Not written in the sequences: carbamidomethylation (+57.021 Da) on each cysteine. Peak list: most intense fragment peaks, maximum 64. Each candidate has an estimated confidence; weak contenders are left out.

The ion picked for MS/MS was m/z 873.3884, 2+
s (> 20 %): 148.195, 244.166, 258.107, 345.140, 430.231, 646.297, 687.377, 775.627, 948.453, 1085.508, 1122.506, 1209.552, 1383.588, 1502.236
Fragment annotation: 244.166 -> y2, 258.107 -> b3-H2O, 345.140 -> b4-H2O, 430.231 -> y4, 687.377 -> y7, 948.453 -> y10, 1122.506 -> y12, 1209.552 -> y13
Best hit: SSTSSSSSSSSSSAVDAPK - 0.90
PTMs: none
Precursor mass error: +1.3 ppm
Share of listed intensity explained: 65%
Cleavages seen: 6 of 18
From protein: SH3 domain-containing protein (DDB_G0273041, Q556K1)
Position in protein: 277-295
Neutral mass: 1744.762 Da

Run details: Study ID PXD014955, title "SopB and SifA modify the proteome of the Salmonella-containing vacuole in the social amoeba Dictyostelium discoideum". Organisms in this study: Dictyostelium discoideum and Salmonella enterica subsp. enterica serovar Typhimurium str. 14028S. Vacuole-enriched fractions run on NuPAGE 4-12% gel, each lane cut into 10 slices, reduced, alkylated, in-gel trypsin digestion, C18 desalting; nano-LC (EASY-nLC 1000, 15 cm C18, 30 min gradient) on Q Exactive Plus, DDA top-10 HCD. Conditions of this sample: fraction: gel slice 4. Peptides were generated by digestion with trypsin. Precursors were fragmented using HCD.